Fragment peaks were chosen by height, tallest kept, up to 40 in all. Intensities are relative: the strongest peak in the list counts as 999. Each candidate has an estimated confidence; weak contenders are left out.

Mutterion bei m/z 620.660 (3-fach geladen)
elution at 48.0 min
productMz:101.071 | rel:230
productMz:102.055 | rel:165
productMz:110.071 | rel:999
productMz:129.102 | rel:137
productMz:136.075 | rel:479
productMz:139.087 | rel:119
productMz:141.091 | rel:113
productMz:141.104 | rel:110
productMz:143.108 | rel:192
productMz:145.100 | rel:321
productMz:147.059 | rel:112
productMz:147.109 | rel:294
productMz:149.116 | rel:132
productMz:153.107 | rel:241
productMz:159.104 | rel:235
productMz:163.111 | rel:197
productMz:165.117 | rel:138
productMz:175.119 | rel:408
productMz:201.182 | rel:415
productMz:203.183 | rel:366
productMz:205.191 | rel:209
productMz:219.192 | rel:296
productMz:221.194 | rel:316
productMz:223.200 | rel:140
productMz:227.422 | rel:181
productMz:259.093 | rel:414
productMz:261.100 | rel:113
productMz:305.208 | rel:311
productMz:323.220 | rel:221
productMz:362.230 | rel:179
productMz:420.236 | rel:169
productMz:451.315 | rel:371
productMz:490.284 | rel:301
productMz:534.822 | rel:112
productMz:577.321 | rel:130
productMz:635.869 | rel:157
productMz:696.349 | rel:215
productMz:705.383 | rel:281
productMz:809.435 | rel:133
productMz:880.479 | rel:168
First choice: (itraq8)-GQSQFQALC(pam)FVTR - medium
Precursor neutral mass: 1858.958 Da
Annotated peaks:
175.119 → y1
696.349 → y5
809.435 → y6
880.479 → y7
362.230 → b1
490.284 → b2
577.321 → b3
705.383 → b4
101.071 → imm Q

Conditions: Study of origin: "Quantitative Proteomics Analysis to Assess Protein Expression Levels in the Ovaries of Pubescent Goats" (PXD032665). Sample from Capra hircus. Sample conditions: strain: Anhui white goat; material: ovary; itraq mix: prepubertal and pubertal ovaries. The peptides come from proteins digested with trypsin. MS instrument: Q Exactive HF.